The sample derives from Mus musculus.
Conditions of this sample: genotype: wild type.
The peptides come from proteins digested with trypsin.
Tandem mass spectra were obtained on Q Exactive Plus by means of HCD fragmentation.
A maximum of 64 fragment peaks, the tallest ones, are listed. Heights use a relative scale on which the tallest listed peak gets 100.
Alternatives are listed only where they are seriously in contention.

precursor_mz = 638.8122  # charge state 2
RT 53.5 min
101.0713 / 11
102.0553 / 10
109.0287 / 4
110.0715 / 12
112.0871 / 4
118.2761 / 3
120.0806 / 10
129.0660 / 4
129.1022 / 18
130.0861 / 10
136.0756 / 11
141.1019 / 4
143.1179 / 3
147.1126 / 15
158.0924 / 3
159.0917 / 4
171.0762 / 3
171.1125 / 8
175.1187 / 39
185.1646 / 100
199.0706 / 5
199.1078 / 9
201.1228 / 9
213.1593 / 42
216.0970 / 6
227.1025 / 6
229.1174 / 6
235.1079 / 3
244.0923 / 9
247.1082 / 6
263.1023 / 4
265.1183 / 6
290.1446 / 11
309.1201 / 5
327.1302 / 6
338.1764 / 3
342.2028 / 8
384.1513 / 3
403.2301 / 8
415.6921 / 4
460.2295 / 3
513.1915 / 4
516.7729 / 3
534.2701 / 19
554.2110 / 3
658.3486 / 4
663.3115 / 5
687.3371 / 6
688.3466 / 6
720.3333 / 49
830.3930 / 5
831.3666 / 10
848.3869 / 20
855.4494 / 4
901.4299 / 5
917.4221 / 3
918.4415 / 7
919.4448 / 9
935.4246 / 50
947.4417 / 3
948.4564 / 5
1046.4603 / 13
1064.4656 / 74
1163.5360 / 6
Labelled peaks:
175.1187: y1 +R
290.1446: y2 +D
403.2301: y3 +I
534.2701: y4 +M
663.3115: y5 +E
720.3333: y6 +G
848.3869: y7 +Q
935.4246: y8 +S
1064.4656: y9 +E
1163.5360: y10 +V
213.1593: b2 +LV
342.2028: b3 +E
158.0924: y1-NH3
831.3666: y7-NH3
415.6921: y7-H2O²⁺
1046.4603: y9-H2O
185.1646: a2
201.1228: internal VE-CO
216.0970: internal SQ
229.1174: internal VE
101.0713: imm. Q
102.0553: imm. E
112.0871: imm. R-NH3
Possible identities:
1) LVESQGEMIDR (0.99)
Calculated mass: 1275.6129 Da
Matched intensity: 67%
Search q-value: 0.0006
Termini: one end was not made by the enzyme
Residues the ladder does not order: none